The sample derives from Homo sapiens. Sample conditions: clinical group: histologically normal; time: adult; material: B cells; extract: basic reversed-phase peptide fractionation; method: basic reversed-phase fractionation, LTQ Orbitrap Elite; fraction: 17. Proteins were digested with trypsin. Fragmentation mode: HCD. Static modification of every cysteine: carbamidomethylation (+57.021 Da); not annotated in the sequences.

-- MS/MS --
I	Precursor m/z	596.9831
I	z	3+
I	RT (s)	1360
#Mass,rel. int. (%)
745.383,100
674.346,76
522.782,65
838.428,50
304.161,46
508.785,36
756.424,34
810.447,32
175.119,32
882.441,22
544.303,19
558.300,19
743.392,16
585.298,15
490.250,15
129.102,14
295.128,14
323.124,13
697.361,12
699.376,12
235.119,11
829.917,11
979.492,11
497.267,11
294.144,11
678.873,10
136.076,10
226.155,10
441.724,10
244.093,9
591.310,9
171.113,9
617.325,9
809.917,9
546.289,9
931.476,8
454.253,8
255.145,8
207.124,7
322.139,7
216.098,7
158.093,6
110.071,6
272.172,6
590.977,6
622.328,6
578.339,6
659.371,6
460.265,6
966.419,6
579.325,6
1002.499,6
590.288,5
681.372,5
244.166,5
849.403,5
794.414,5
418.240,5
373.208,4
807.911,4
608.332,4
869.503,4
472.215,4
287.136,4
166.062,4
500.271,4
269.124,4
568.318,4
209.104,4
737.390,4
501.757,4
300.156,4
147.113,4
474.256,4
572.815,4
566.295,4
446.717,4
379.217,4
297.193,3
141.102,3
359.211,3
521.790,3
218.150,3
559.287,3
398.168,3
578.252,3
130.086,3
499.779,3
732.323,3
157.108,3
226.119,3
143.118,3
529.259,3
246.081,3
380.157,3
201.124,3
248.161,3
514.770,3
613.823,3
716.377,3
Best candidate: LGEERPKPHAGALEER
Match confidence: confident, 99%
Modified residues: none
Chemical formula: C76H125N25O25
Theoretical neutral mass: 1787.9278 Da
Precursor mass error: -0.2 ppm
Bond coverage: 13 of 15
From protein: Uncharacterized protein C16orf86 (C16orf86, Q6ZW13)
Residues: 75-90
Taxon: Homo sapiens
Observed mass: 1787.927 Da
What each peak is: y7 (745.383) | y6 (674.346) | b9++ (522.782) | y15++ (838.428) | y2 (304.161) | b7 (810.447) | y1 (175.119) | y8 (882.441) | b10++ (558.300) | b14++ (743.392) | b5 (585.298) | y9++ (490.250) | internal PH (235.119) | y15-NH3++ (829.917) | y9 (979.492) | y13+++ (497.267) | b13++ (678.873) | internal PK (226.155) | y8++ (441.724) | prec-NH3+++ (591.310) | b2 (171.113) | y5 (617.325) | y14++ (809.917) | y4 (546.289) | b8++ (454.253) | internal PH-CO (207.124) | y1-NH3 (158.093) | immonium H (110.071) | prec-H2O+++ (590.977) | b12++ (622.328) | internal PKPH (460.265) | b15++ (807.911) | internal GEER (472.215) | y2-NH3 (287.136) | internal HA (209.104) | b3 (300.156) | y15+++ (559.287) | y1-H2O (157.108) | a2 (143.118) | y4-NH3 (529.259) | b12-NH3++ (613.823)